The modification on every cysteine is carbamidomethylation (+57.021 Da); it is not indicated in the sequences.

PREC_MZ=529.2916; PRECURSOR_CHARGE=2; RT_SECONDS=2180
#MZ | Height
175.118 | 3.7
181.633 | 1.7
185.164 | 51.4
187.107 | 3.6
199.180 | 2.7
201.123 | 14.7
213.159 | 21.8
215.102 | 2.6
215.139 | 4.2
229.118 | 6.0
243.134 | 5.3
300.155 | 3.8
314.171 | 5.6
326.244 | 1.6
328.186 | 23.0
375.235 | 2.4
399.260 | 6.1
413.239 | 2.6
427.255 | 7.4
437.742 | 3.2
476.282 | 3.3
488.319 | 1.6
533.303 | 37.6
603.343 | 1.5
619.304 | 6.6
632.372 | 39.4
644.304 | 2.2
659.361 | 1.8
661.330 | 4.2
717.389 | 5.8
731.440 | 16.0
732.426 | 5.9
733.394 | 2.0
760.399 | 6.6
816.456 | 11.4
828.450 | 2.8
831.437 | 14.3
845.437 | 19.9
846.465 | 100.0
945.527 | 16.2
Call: VIGENWAIR
Conf.: probable, 90%
Other candidates: none found
Mods: none
Theoretical neutral mass: 1056.5716 Da
Precursor mass error: -2.8 ppm
Matched intensity: 22%
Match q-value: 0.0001
Source protein: Tafazzin (TAZ1, Q06510)
Location: 356-364
Protein's organism: Saccharomyces cerevisiae
Observed mass: 1056.569 Da
Fragment annotation:
185.164 a2+
213.159 b2+
845.437 y7+
300.155 int(IGE)
175.118 y1+
659.361 y5+
Likely interfering peptide: IEVNDLSLR, charge 2, m/z 529.79; its peaks: b2+ 243.134, y3+ 375.235, y4+ 488.319, y5+ 603.343, y6+ 717.389, y7+ 816.456

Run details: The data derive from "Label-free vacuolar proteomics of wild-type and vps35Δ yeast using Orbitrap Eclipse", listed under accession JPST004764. Source organism: Saccharomyces cerevisiae. The sample: strain: BY4741; material: isolated vacuoles; genotype: vps35 deletion; time: stationary phase. Digest: trypsin. Acquisition: HCD on Orbitrap Eclipse.